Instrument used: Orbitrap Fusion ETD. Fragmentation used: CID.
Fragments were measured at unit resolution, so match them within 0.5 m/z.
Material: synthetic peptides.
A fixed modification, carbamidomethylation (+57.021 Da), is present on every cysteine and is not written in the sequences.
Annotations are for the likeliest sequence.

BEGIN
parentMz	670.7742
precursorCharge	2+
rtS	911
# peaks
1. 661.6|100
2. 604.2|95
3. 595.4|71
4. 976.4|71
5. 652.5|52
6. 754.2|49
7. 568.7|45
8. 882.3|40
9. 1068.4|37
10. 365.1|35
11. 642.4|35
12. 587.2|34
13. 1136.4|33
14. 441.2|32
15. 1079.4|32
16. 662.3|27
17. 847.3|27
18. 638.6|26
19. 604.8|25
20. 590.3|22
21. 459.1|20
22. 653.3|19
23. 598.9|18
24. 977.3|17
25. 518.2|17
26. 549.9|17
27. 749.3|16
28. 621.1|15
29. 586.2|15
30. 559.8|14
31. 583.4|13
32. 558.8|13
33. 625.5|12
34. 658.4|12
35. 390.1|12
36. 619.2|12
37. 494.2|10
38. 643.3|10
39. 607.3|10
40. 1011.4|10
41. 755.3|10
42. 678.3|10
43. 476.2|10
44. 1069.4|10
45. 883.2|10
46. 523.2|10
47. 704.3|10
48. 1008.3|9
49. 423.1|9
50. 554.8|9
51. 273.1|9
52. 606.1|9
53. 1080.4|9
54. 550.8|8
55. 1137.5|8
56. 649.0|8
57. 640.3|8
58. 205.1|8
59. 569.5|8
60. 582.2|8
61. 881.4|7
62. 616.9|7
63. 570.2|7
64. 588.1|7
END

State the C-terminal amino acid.
D = aspartate.

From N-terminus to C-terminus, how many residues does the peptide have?
It has 13 residues.

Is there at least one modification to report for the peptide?
None to report.

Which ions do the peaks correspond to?
205.1 is y2+ +AD, 365.1 is y3+ +C, 494.2 is y4+ +E, 754.2 is y6+ +PY, 882.3 is y7+ +K, 1011.4 is y8+ +E, 1068.4 is y9+ +G, 598.9 is y11++ +GA, 642.4 is y12++ +S, 273.1 is b4+, 459.1 is b6+ +GE, 587.2 is b7+ +K, 847.3 is b9+ +PY, 976.4 is b10+ +E, 1136.4 is b11+ +C, 568.7 is b11++, 604.2 is b12++ +A, 441.2 is b6-H2O+, 661.6 is precursor-H2O++, 588.1 is b7+ M+1, 755.3 is y6+ M+1, 883.2 is y7+ M+1, 977.3 is b10+ M+1, 1069.4 is y9+ M+1, 1137.5 is b11+ M+1

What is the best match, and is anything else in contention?
GSGAGEKPYECAD, 99%

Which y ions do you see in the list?
y2, y3, y4, y6, y7, y8, y9, y11 and y12.

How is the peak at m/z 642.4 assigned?
The signal at m/z 642.4 corresponds to y12++, namely the last 12 residues (SGAGEKPYECAD), charge 2+.

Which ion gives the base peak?
Ion: precursor-H2O++. m/z: 661.6. Corresponds to the whole peptide after loss of water.

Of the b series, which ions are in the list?
b4, b6, b7, b9, b10, b11 and b12.